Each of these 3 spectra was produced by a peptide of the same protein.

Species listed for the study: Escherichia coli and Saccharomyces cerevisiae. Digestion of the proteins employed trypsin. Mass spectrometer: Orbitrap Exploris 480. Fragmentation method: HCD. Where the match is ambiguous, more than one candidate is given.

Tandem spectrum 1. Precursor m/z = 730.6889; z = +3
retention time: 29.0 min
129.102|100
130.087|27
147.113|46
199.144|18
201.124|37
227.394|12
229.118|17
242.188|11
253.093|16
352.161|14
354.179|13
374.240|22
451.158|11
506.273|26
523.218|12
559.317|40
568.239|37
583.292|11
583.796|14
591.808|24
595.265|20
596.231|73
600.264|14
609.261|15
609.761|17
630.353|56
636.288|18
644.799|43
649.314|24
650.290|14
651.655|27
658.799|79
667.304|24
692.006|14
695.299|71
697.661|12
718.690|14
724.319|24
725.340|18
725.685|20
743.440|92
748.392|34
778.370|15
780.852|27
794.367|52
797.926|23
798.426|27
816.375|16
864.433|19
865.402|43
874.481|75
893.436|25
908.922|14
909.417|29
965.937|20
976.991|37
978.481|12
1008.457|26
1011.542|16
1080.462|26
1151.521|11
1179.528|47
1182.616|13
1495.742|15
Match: VEDDHVVVDGNHMLAGQNLK (99%)
Annotated peaks:
mz,ion
129.10,y1-H2O
130.09,y1-NH3
147.11,y1
199.14,int(VV)
201.12,a2
229.12,b2
242.19,y2-H2O
253.09,int(DH)
352.16,int(DHV)
374.24,y3
506.27,y9 2+
559.32,y5
568.24,a5
583.29,y11-NH3 2+
583.80,y11-NH3 2+ isotope
591.81,y11 2+
596.23,b5
630.35,y6
649.31,y12 2+
650.29,b12-NH3 2+
658.80,b12 2+
667.30,a6
695.30,b6
724.32,b13 2+
743.44,y7
748.39,y14 2+
780.85,b14 2+
794.37,b7
797.93,y15 2+
798.43,y15 2+ isotope
816.38,b15 2+
874.48,y8
893.44,b8
908.92,b17 2+
909.42,b17 2+ isotope
965.94,b18 2+
1008.46,b9
1011.54,y9
1179.53,b11
1182.62,y11
1495.74,y14

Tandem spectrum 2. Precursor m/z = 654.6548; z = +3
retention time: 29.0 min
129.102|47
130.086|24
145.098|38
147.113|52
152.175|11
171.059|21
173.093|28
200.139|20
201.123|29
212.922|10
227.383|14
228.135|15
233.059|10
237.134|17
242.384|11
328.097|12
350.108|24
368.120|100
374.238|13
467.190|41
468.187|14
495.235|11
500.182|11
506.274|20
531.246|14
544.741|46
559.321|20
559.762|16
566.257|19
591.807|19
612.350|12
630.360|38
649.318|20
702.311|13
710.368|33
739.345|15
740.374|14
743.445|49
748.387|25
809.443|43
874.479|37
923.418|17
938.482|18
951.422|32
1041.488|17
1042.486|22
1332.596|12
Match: DDHVVVDGNHMLAGQNLK (99%)
Annotated peaks:
mz,ion
129.10,y1-H2O
130.09,y1-NH3
147.11,y1
200.14,int(NL-CO)
228.14,int(NL)
237.13,int(HV)
350.11,b3-H2O
368.12,b3
374.24,y3
467.19,b4
506.27,y9 2+
544.74,b10 2+
559.32,y5
566.26,b5
591.81,y11 2+
630.36,y6
649.32,y12 2+
702.31,b13 2+
743.45,y7
748.39,y14 2+
874.48,y8
923.42,a9
951.42,b9
1332.60,b12

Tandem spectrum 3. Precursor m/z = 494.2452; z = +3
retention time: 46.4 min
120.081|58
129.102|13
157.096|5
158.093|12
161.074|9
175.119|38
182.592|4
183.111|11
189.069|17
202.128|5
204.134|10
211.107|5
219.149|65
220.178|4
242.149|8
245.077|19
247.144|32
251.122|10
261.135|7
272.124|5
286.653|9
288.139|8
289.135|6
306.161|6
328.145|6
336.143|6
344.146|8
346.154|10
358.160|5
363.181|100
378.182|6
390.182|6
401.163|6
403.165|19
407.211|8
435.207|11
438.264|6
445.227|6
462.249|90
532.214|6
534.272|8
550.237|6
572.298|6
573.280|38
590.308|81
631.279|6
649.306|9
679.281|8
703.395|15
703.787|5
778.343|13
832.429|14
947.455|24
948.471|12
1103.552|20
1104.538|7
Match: VFMGVDELQVGMR (90%)
Annotated peaks:
mz,ion
120.08,imm. F
129.10,int(GV-CO)
157.10,int(GV)
158.09,y1-NH3
161.07,int(MG-CO)
175.12,y1
189.07,int(MG)
219.15,a2
242.15,int(LQ)
245.08,int(DE)
247.14,b2
272.12,int(GVD)
288.14,int(MGV)
289.14,y2-NH3
306.16,y2
344.15,int(VDE)
346.15,y3-NH3
358.16,int(DEL)
363.18,y3
378.18,b3
403.17,int(MGVD)
407.21,a4
435.21,b4
445.23,y4-NH3
462.25,y4
534.27,b5
573.28,y5-NH3
590.31,y5
649.31,b6
703.40,y6
778.34,b7
832.43,y7
947.46,y8
1103.55,y10

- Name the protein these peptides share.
  FKBP-type peptidyl-prolyl cis-trans isomerase SlyD (slyD, P0A9L1, Escherichia coli).

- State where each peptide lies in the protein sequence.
  VFMGVDELQVGMR (83-95), VEDDHVVVDGNHMLAGQNLK (112-131), DDHVVVDGNHMLAGQNLK (114-131).

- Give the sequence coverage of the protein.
  Together they cover 33 out of 196 residues (17%).